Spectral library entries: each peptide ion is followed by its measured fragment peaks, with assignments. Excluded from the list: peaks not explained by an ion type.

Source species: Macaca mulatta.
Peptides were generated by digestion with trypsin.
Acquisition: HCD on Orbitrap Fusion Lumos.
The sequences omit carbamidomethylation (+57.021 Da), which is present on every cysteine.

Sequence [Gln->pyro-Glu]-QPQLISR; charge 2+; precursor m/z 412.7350
101.071  19 = imm Q; 112.086  4 = imm R-NH3; 175.119  43 = y1; 181.097  16 = a2; 191.081  6 = b2-H2O; 209.092  23 = b2;
245.127  7 = y2-NH3; 262.151  86 = y2; 299.688  14 = y5-H2O(2+); 337.151  100 = b3; 357.220  6 = y6(2+); 375.236  62 = y3;
450.236  6 = b4; 488.321  34 = y4; 599.353  21 = y5-NH3; 616.379  16 = y5
Confidence: 0.99

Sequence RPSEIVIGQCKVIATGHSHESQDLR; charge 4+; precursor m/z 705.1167
175.120  11 = y1; 288.204  100 = y2; 486.234  10 = y8(2+); 583.327  18 = b5; 618.324  25 = y5; 669.319  24 = y12(2+);
682.388  53 = b6; 684.382  22 = b12(2+); 700.616  16 = precursor-H2O(4+); 700.869  12 = precursor-NH3(4+); 701.115  26 = precursor-NH3(4+) 13C; 725.858  37 = y13(2+);
747.365  22 = y6; 775.392  20 = y14(2+); 775.891  21 = y14(2+) 13C; 795.477  22 = b7; 844.084  18 = b23(3+); 844.422  40 = b23(3+) 13C;
852.491  12 = b8; 884.426  20 = y7; 971.468  17 = y8; 980.554  22 = b9; 1140.584  13 = b10
Confidence: 0.99

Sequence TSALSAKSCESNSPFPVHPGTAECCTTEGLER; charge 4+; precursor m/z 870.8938
161.091  26 = a2; 171.076  39 = b2-H2O; 175.119  10 = y1; 189.087  22 = b2; 202.082  7 = internal SN; 217.133  17 = internal PF-CO;
242.113  63 = b3-H2O; 245.129  10 = internal PF; 260.124  33 = b3; 272.160  7 = internal SAL; 334.187  19 = internal PVH; 345.216  10 = a4;
373.209  9 = b4; 474.268  26 = y4; 578.310  16 = internal PFPVH; 603.310  14 = y5; 662.298  7 = b13(2+); 663.278  9 = y11(2+);
704.356  21 = y6; 790.838  28 = y14(2+); 805.408  20 = y7; 850.367  10 = y15-H2O(2+); 859.368  26 = y15(2+); 957.430  58 = y17(2+);
965.437  16 = y8; 1030.962  14 = y18(2+); 1031.459  26 = y18(2+) 13C; 1036.789  7 = y28(3+); 1079.491  59 = y19(2+); 1122.503  7 = b11;
1123.005  16 = y20(2+); 1125.471  18 = y9; 1180.029  9 = y21(2+); 1223.544  10 = y22(2+); 1236.547  8 = b12; 1323.596  7 = b13;
1325.559  13 = y11; 1411.593  9 = y25(2+); 1580.672  100 = y14; 1717.739  9 = y15
Confidence: 0.99